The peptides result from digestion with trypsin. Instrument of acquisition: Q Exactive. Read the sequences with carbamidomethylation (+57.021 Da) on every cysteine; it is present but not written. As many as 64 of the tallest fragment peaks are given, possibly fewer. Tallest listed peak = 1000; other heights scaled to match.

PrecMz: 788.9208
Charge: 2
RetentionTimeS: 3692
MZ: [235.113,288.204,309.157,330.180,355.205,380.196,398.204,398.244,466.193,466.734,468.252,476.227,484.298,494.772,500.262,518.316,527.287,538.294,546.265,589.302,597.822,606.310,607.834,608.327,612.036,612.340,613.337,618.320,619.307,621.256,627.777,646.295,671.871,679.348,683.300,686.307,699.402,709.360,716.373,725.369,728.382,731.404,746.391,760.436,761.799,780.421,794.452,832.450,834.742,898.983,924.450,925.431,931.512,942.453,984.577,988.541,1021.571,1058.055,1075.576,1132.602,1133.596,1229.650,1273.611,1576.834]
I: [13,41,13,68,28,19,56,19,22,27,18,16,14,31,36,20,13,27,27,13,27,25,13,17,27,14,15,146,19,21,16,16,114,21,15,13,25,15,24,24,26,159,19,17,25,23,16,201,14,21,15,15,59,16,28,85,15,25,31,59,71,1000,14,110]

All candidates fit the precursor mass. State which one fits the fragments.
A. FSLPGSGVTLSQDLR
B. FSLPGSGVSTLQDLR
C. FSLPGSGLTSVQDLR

Answer: A
Totals of matched b and y ions: 13 for A, 11 for B and 10 for C.

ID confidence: near certain, 99%
Fragment assignments: 288.204 y(2), 330.180 b(3)-H2O, 398.204 int. PGSGV, 494.772 y(9)++, 538.294 y(10)++, 589.302 b(6), 618.320 y(5), 671.871 y(13)++, 731.404 y(6), 832.450 y(7), 931.512 y(8), 988.541 y(9), 1075.576 y(10), 1132.602 y(11), 1133.596 y(11) 13C, 1229.650 y(12), 1576.834 p